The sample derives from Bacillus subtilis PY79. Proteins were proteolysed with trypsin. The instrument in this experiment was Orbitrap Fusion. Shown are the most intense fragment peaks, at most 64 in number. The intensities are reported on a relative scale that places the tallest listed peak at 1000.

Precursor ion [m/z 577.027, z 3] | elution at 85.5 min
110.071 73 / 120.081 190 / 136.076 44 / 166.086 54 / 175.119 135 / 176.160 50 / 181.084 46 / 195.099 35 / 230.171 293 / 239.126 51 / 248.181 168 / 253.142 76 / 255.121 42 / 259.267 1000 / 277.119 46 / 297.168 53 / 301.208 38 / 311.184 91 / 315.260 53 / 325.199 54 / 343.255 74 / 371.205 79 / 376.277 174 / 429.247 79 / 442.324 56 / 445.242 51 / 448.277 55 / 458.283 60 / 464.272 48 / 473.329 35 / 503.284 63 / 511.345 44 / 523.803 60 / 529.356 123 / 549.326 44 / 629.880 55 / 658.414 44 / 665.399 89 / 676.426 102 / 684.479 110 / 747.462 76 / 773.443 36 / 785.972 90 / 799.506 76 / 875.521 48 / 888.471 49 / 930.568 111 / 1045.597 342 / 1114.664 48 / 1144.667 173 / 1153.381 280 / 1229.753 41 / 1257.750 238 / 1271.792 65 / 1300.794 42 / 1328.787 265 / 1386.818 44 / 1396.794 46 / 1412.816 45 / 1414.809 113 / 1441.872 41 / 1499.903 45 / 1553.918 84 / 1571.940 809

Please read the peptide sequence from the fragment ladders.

Precursor at m/z 577.027 and 3+, hence neutral mass 1728.059 Da.

y series, read from the C-terminus, beginning at water plus a proton (19.018):
y1 175.119: +156.101 = R
y? 684.479: +509.360 = a gap of unknown composition
y? 799.506: +115.027 = D
y? 1271.792: +472.286 = a gap that could be D + K(+229.16)
y? 1386.818: +115.026 = maybe D
Final y -> MH+: 342.25 = L/I with the terminal +229.16

b series, read from the N-terminus, starting from a proton (1.007):
b1 343.255: +342.248 = L/I with the terminal +229.16
b2 458.283: +115.028 = maybe D
b4 930.568: +472.285 = a gap that could be D + K(+229.16)
b5 1045.597: +115.029 = D
b6 1144.667: +99.070 = V
b7 1257.750: +113.083 = L/I
b8 1328.787: +71.037 = A
b9 1441.872: +113.085 = L/I
From the last b ion to the whole peptide (MH+ - H2O): 269.18 = a gap that could be L/I + R

Given the precursor mass, the b ion at 1441.872 and the y ion at 175.119 break bonds that are 113.08 apart: L/I

Sequence with mass gaps: [+229.1629]-L[115.028 Da][472.285 Da]DVLALLR. Each L may be isoleucine.

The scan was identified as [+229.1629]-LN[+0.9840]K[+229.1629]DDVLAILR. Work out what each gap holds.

The gap of 115.028 is N[+0.9840], calculated 115.027.
The gap of 472.285 is K[+229.1629]D, calculated 472.285.
The peptide's calculated mass is 1728.055 Da.

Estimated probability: 0.99
Peak assignments: 175.119 -> y1; 230.171 -> tag ion; 315.260 -> a1; 343.255 -> b1; 458.283 -> b2; 684.479 -> y6; 799.506 -> y7; 930.568 -> b4; 1045.597 -> b5; 1144.667 -> b6; 1229.753 -> a7; 1257.750 -> b7; 1271.792 -> y9; 1300.794 -> a8; 1328.787 -> b8; 1386.818 -> y10; 1441.872 -> b9